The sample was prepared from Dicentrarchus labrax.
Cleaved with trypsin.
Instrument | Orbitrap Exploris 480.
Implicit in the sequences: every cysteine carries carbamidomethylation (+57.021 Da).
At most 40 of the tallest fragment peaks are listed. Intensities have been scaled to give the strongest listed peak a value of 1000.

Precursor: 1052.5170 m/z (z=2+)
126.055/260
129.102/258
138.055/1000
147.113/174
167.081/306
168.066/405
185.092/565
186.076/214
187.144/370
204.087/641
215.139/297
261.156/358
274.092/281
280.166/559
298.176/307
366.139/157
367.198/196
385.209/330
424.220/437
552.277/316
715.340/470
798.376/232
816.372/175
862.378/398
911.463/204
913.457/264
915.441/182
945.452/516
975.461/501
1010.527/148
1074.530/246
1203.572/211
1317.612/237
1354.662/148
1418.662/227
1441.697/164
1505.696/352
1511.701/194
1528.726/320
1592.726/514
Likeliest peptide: ITPSLSSTNEVLM(+15.99)YQYNK, 99%
Formula: C92H146N22O32S
Mass error: +0.0 ppm
Share of listed intensity explained: 72%
Backbone bonds with an ion: 14 of 17
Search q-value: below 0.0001
Protein: Apolipoprotein M (LOC127358085, A0A8P4G5L4)
Position in protein: 71-88
Neutral mass: 2103.019 Da
Order taken from the database: I1-T2, P3-L5
Peak assignments:
129.102: y1-18
147.113: y1
167.081: int(PS-18)
185.092: int(PS)
187.144: a2
215.139: b2
261.156: y2
280.166: int(PSL-18)
298.176: int(PSL)
385.209: int(PSLS)
424.220: y3
552.277: y4
715.340: y5
798.376: y6-64
862.378: y6
911.463: y7-64
913.457: y16-64^2
945.452: y16^2
975.461: y7
1010.527: y8-64
1074.530: y8
1203.572: y9
1317.612: y10
1354.662: y11-64
1418.662: y11
1441.697: y12-64
1505.696: y12
1528.726: y13-64
1592.726: y13